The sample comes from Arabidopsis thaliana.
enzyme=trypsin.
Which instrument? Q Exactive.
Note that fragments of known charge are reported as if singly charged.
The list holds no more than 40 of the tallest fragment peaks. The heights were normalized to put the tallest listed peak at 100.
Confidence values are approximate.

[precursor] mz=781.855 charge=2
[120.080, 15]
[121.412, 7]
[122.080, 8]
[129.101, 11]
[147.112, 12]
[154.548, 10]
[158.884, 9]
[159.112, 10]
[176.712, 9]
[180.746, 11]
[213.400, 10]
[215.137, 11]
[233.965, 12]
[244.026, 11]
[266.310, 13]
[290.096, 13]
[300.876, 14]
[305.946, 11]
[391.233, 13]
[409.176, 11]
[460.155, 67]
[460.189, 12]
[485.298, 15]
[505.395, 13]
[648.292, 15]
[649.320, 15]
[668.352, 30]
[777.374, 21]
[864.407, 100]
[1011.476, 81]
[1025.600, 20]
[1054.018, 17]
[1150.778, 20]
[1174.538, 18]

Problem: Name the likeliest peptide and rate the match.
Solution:
* VSSDYFSQEEMLK (confidence 0.99)

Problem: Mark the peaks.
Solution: [(147.112, "y1"), (391.233, "y3"), (649.320, "y5"), (777.374, "y6"), (864.407, "y7"), (1011.476, "y8"), (1174.538, "y9"), (129.101, "y1-H2O"), (159.112, "a2"), (290.096, "int(SSD)"), (120.080, "immonium F")]